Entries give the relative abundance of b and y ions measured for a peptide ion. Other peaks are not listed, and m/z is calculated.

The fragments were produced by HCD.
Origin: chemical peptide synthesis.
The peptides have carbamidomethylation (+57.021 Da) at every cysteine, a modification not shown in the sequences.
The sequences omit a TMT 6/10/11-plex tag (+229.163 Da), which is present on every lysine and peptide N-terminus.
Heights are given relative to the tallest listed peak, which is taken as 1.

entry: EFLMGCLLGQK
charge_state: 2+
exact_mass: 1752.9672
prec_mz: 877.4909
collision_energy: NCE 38
mz: [359.213, 376.276, 504.334, 506.281, 561.356, 619.365, 674.440, 750.406, 787.524, 807.427, 947.555, 967.458, 1004.576, 1080.542, 1135.616, 1193.626, 1248.701, 1250.647, 1378.706, 1395.769]
height: [1.00, 0.65, 0.21, 0.90, 0.85, 0.77, 0.35, 0.32, 0.14, 0.17, 0.09, 0.31, 0.33, 0.23, 0.20, 0.13, 0.08, 0.05, 0.05, 0.10]
label: ["b1", "y1", "y2", "b2", "y3", "b3", "y4", "b4", "y5", "b5", "y6", "b6", "y7", "b7", "y8", "b8", "y9", "b9", "b10", "y10"]

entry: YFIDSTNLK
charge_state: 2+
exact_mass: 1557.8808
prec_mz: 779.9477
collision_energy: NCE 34
mz: [376.276, 393.234, 489.360, 540.302, 603.403, 653.386, 704.450, 768.413, 791.482, 855.445, 906.509, 956.493, 1019.593, 1070.536, 1166.662, 1183.620]
height: [0.52, 0.66, 0.17, 0.42, 0.19, 0.31, 0.13, 1.00, 0.83, 0.12, 0.40, 0.10, 0.32, 0.20, 0.34, 0.19]
label: ["y1", "b1", "y2", "b2", "y3", "b3", "y4", "b4", "y5", "b5", "y6", "b6", "y7", "b7", "y8", "b8"]

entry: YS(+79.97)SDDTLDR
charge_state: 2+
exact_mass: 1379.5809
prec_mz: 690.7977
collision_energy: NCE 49
mz: [175.119, 290.146, 393.234, 403.230, 504.278, 619.305, 734.332, 821.364, 877.318]
height: [1.00, 0.08, 0.15, 0.04, 0.29, 0.11, 0.01, 0.01, 0.01]
label: ["y1", "y2", "b1", "y3", "y4", "y5", "y6", "y7", "b5"]

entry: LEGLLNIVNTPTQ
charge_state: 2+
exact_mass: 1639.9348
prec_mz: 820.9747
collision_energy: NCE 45
mz: [147.076, 248.124, 343.254, 345.177, 446.225, 472.297, 529.318, 642.402, 755.486, 869.529, 982.613, 1081.682]
height: [0.47, 0.47, 0.28, 0.30, 0.03, 0.35, 0.69, 1.00, 0.57, 0.96, 0.11, 0.02]
label: ["y1", "y2", "b1", "y3", "y4", "b2", "b3", "b4", "b5", "b6", "b7", "b8"]

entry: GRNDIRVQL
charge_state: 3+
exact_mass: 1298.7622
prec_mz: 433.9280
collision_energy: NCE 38
mz: [132.102, 222.150, 260.160, 279.172, 287.192, 336.685, 393.227, 520.812, 628.414, 672.363, 743.441, 857.484]
height: [0.19, 0.18, 0.04, 0.08, 0.06, 1.00, 0.24, 0.17, 0.43, 0.05, 0.06, 0.05]
label: ["y1", "b2++", "y2", "b3++", "b1", "b4++", "b5++", "b7++", "y5", "b4", "y6", "y7"]

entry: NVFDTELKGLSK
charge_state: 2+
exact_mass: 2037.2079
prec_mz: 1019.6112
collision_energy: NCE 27
mz: [344.213, 376.276, 443.282, 463.308, 576.392, 590.350, 633.413, 667.426, 703.408, 705.377, 724.940, 788.461, 798.474, 806.425, 831.977, 848.008, 935.467, 990.671, 1048.551, 1103.755, 1232.798, 1333.846, 1405.809, 1448.872, 1575.915, 1595.941]
height: [0.17, 0.20, 0.26, 0.23, 0.07, 0.15, 0.37, 1.00, 0.08, 0.81, 0.08, 0.12, 0.08, 0.11, 0.13, 0.13, 0.23, 0.17, 0.16, 0.18, 0.07, 0.48, 0.16, 0.07, 0.06, 0.11]
label: ["b1", "y1", "b2", "y2", "y3", "b3", "y4", "y8++", "b8++", "b4", "y9++", "b10++", "y10++", "b5", "b11++", "y11++", "b6", "y5", "b7", "y6", "y7", "y8", "b8", "y9", "b10", "y10"]

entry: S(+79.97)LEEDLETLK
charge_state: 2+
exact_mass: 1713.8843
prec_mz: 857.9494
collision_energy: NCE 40
mz: [376.276, 397.169, 489.360, 590.407, 639.295, 719.450, 768.338, 832.534, 883.365, 947.561, 1076.604, 1205.646, 1318.730]
height: [1.00, 0.24, 0.35, 0.50, 0.06, 0.27, 0.04, 0.37, 0.08, 0.14, 0.11, 0.06, 0.05]
label: ["y1", "b1", "y2", "y3", "b3", "y4", "b4", "y5", "b5", "y6", "y7", "y8", "y9"]

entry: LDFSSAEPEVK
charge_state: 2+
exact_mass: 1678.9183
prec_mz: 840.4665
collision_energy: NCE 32
mz: [343.254, 376.276, 458.281, 475.344, 604.387, 605.350, 692.382, 701.440, 779.414, 830.482, 850.451, 901.519, 979.493, 988.551, 1075.583, 1205.589, 1222.652, 1304.657, 1337.679]
height: [0.23, 0.41, 0.67, 0.29, 0.03, 0.18, 0.14, 1.00, 0.15, 0.14, 0.22, 0.13, 0.76, 0.14, 0.19, 0.20, 0.28, 0.13, 0.18]
label: ["b1", "y1", "b2", "y2", "y3", "b3", "b4", "y4", "b5", "y5", "b6", "y6", "b7", "y7", "y8", "b9", "y9", "b10", "y10"]

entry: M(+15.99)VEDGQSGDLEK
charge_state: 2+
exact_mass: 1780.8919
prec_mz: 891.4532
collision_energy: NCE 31
mz: [376.276, 377.206, 476.274, 505.318, 605.317, 618.402, 720.344, 733.429, 777.365, 790.451, 877.483, 905.424, 992.456, 1005.541, 1062.563, 1164.504, 1177.590, 1277.588, 1306.632, 1405.701, 1406.631]
height: [0.48, 0.19, 0.13, 0.13, 0.14, 0.75, 0.58, 0.03, 0.03, 0.14, 0.20, 0.11, 0.03, 0.08, 1.00, 0.31, 0.17, 0.03, 0.21, 0.18, 0.15]
label: ["y1", "b1", "b2", "y2", "b3", "y3", "b4", "y4", "b5", "y5", "y6", "b6", "b7", "y7", "y8", "b9", "y9", "b10", "y10", "y11", "b11"]